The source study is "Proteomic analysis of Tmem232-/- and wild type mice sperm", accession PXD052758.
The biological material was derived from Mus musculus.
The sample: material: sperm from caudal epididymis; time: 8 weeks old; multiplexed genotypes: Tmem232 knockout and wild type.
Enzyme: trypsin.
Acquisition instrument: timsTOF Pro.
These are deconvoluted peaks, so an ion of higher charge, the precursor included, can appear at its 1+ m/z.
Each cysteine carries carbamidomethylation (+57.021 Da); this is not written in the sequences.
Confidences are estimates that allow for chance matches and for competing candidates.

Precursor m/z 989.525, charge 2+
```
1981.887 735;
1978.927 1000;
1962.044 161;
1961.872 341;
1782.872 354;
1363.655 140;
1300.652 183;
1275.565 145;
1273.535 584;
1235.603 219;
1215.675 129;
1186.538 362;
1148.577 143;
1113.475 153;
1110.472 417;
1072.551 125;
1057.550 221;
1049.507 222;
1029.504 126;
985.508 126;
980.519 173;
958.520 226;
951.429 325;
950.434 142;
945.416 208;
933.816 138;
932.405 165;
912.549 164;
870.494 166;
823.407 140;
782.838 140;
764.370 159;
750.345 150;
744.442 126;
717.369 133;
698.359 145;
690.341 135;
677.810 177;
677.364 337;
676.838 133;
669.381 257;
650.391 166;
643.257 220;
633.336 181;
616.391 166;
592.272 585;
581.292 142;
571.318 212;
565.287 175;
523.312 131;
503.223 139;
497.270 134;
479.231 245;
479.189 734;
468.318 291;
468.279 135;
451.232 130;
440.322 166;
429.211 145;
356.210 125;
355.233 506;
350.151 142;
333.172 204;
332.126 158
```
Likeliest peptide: LQLLFQSVVDANM(ox)NTLR, probable
Monoisotopic mass: 1977.0353 Da
Explained intensity: 15%
Bonds covered: 8 of 16
Precursor neutral mass: 1977.035 Da
Order taken from the database: L1-L3, D10-A11, N12-R17
Marked peaks:
b3	355.233
b4	468.318
y9	1049.507
y11	1235.603
p-H2O 2+	980.519
a4	440.322
y6	764.370
y10	1148.577
y8	950.434
y12	1363.655
y9-CH4SO	985.508